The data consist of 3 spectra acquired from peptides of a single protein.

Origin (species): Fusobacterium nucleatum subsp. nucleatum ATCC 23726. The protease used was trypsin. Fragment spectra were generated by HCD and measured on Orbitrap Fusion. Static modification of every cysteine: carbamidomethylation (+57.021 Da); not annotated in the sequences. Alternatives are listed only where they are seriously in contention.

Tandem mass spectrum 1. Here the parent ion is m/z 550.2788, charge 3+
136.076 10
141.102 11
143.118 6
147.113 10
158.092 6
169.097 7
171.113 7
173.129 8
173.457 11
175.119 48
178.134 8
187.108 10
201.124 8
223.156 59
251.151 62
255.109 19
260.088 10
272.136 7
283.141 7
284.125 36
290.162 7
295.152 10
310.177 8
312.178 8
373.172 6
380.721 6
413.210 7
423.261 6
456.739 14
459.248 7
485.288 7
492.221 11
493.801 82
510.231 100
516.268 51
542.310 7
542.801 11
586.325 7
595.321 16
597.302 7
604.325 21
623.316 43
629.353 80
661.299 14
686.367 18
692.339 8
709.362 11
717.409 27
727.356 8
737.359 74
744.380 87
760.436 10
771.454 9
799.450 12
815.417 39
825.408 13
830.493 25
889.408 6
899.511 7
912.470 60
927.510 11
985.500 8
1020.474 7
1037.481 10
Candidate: HISGDINPADLGFHR [0.99]
Ions assigned: 141.102 internal-PA-CO, 143.118 internal-LG-CO, 158.092 y1-NH3, 169.097 internal-PA, 171.113 internal-LG, 173.129 internal-IS-CO, 175.119 y1, 201.124 internal-IS, 223.156 a2, 251.151 b2, 260.088 internal-SGD, 283.141 internal-NPA, 284.125 internal-PAD, 295.152 y2-NH3, 312.178 y2, 373.172 internal-ISGD, 456.739 y8^2, 459.248 y3, 492.221 b5-H2O, 510.231 b5, 516.268 y4, 595.321 a6, 623.316 b6, 629.353 y5, 709.362 a7, 727.356 y6-NH3, 737.359 b7, 744.380 y6, 815.417 y7, 912.470 y8, 1020.474 b10

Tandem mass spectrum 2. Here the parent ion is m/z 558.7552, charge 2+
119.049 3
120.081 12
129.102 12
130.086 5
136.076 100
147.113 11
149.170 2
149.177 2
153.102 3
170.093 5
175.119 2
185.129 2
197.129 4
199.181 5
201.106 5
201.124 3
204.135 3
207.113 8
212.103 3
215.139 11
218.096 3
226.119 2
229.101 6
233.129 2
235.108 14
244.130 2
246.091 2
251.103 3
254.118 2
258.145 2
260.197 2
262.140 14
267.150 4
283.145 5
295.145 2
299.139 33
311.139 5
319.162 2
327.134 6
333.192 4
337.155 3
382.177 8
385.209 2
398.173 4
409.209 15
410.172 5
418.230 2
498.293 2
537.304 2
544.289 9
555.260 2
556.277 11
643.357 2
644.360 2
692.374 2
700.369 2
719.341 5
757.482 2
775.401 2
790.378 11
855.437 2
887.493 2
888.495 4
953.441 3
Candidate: YYAYFFDK [0.99]
Ions assigned: 120.081 F immonium, 129.102 y1-H2O, 130.086 y1-NH3, 136.076 Y immonium, 147.113 y1, 207.113 internal-YA-CO, 235.108 internal-YA, 244.130 y2-H2O, 262.140 y2, 267.150 internal-FF-CO, 283.145 internal-YF-CO, 295.145 internal-FF, 299.139 a2, 311.139 internal-YF, 327.134 b2, 382.177 internal-AYF, 398.173 b3, 409.209 y3, 410.172 internal-FFD, 556.277 y4, 719.341 y5, 790.378 y6, 953.441 y7

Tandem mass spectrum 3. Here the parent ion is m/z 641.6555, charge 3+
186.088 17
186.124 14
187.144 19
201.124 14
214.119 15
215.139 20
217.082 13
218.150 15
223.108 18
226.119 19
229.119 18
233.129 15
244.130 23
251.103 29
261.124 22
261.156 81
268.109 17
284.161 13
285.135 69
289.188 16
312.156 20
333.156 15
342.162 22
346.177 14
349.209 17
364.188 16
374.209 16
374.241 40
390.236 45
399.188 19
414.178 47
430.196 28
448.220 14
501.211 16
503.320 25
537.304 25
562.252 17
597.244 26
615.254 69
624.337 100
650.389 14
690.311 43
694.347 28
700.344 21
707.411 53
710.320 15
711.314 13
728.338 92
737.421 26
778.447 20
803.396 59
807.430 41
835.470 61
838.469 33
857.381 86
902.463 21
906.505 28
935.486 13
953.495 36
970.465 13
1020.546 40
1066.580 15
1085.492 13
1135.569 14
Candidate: FHESNLELDTISYINK [0.99]
Ions assigned: 187.144 internal-TI-CO, 201.124 internal-IS, 215.139 internal-TI, 217.082 internal-ES, 223.108 internal-SY-CO, 229.119 internal-LD, 244.130 y2-NH3, 251.103 internal-SY, 261.156 y2, 285.135 b2, 346.177 internal-ISY-H2O, 364.188 internal-ISY, 374.241 y3, 414.178 b3, 501.211 b4, 537.304 y4, 597.244 b5-H2O, 615.254 b5, 624.337 y5, 700.344 a6, 710.320 b6-H2O, 711.314 b6-NH3, 728.338 b6, 737.421 y6, 838.469 y7, 857.381 b7, 935.486 y8-H2O, 953.495 y8, 970.465 b8, 1066.580 y9, 1085.492 b9
Probably mixed in: GKEDPYLVNAGAGFITAAK [z=3] - 186.124 b2, 218.150 y2, 289.188 y3, 390.236 y4, 430.196 b4, 503.320 y5, 650.389 y6, 690.311 b6, 707.411 y7, 778.447 y8, 803.396 b7, 835.470 y9, 902.463 b8, 906.505 y10, 1020.546 y11

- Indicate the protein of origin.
  Ribonuclease H1 N-terminal domain-containing protein (HMPREF0397_0074, D5RA39).

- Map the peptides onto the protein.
  YYAYFFDK (6-13), FHESNLELDTISYINK (170-185), HISGDINPADLGFHR (202-216).

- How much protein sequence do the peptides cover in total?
  39/216 residues (18%).